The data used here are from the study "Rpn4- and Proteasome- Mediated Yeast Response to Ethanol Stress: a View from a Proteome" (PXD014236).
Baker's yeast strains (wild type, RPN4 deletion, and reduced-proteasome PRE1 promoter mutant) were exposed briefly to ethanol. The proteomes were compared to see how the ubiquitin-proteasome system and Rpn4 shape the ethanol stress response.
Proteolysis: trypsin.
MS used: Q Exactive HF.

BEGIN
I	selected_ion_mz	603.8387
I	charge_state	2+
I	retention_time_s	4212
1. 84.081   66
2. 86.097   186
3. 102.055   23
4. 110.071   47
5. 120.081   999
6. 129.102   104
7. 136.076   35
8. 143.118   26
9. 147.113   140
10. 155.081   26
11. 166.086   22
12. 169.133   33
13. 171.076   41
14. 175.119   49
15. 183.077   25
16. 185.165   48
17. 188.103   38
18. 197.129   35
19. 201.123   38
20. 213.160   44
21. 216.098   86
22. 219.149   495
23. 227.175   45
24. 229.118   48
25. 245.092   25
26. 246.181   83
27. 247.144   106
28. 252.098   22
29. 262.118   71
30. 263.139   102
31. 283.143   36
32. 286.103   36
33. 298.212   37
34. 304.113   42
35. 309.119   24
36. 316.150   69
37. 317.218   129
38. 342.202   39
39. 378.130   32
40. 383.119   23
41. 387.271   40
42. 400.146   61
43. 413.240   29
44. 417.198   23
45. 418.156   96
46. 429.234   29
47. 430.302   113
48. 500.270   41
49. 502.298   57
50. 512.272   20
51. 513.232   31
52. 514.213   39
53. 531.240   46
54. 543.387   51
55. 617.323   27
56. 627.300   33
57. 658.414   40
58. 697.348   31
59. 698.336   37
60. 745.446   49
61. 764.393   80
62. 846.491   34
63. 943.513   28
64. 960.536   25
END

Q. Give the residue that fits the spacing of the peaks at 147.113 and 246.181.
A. Difference 99.068, in line with valine (V) (residue mass 99.068).

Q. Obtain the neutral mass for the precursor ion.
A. The calculation (m/z − 1.00728) × 2 returns 1205.663 Da.

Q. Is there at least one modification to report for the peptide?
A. No, none.

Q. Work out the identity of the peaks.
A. y(1)+ +K at 147.113 | y(2)+ +V at 246.181 | y(3)+ +A at 317.218 | y(4)+ +L at 430.302 | y(5)+ +I at 543.387 | y(6)+ +D at 658.414 | y(7)+ +S at 745.446 | y(8)+ +T at 846.491 | y(9)+ +N at 960.536 | b(2)+ +VF at 247.144 | y(1)-H2O+ at 129.102 | y(9)-NH3+ at 943.513 | a(2)+ at 219.149 | internal NT-CO at 188.103 | internal DI-CO at 201.123 | internal NT at 216.098 | internal IL at 227.175 | internal DI at 229.118 | internal FN at 262.118 | internal TSD-H2O at 286.103 | internal ILA at 298.212 | internal TSD at 304.113 | internal SDI at 316.150 | internal DIL at 342.202 | internal DILA at 413.240 | internal TSDI at 417.198 | internal NTSD at 418.156 | internal SDIL at 429.234 | imm(K-NH3) at 84.081 | imm(L/I) at 86.097 | imm(F) at 120.081

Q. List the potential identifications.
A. VFNTSDILAVK [almost certain, 99%]

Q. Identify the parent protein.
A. ATP-dependent 6-phosphofructokinase subunit beta (PFK2, P16862), residues 96 to 106.